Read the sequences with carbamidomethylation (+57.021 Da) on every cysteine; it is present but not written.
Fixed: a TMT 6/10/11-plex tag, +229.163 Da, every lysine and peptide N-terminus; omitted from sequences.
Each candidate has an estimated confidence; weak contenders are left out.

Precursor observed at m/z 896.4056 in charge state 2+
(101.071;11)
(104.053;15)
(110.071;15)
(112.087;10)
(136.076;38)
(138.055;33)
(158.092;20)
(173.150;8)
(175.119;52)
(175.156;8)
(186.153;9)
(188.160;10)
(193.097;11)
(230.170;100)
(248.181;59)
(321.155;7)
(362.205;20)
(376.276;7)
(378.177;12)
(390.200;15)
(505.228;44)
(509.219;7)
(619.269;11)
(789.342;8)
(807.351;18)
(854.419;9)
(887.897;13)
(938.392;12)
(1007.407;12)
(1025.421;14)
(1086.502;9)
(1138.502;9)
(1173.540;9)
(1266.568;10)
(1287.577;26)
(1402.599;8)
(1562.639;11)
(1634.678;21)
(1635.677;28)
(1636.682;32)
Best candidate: CDNSTMSLQMGYR
Confidence in the match: 99%
Next best: nothing close
Monoisotopic mass: 1790.7953 Da; Share of listed intensity explained: 67%; Cleavages seen: 10 of 12; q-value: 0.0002; From protein: Calponin (cnn2, I3JWE5); Taxon: Oreochromis niloticus
Identified fragments:
(101.071;11) Imm-Q
(104.053;15) Imm-M
(110.071;15) unknown
(112.087;10) Imm-R-NH3
(136.076;38) Imm-Y
(138.055;33) unknown
(158.092;20) y1-NH3
(173.150;8) unknown
(175.119;52) y1
(175.156;8) unknown
(186.153;9) unknown
(188.160;10) unknown
(193.097;11) unknown
(230.170;100) intact tag
(248.181;59) unknown
(321.155;7) y2-NH3
(362.205;20) a1
(376.276;7) unknown
(378.177;12) y3-NH3
(390.200;15) b1
(505.228;44) b2
(509.219;7) y4-NH3
(619.269;11) b3
(789.342;8) b5-H2O
(807.351;18) b5
(854.419;9) y7
(887.897;13) prec-NH3++
(938.392;12) b6
(1007.407;12) b7-H2O
(1025.421;14) b7
(1086.502;9) y9
(1138.502;9) b8
(1173.540;9) y10
(1266.568;10) b9
(1287.577;26) y11
(1402.599;8) y12
(1562.639;11) unknown
(1634.678;21) unknown
(1635.677;28) unknown
(1636.682;32) unknown

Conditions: This sample is of Oreochromis niloticus niloticus origin. The sample: fraction: 10. Peptides were generated by digestion with trypsin. Spectra were recorded on Q Exactive using HCD fragmentation.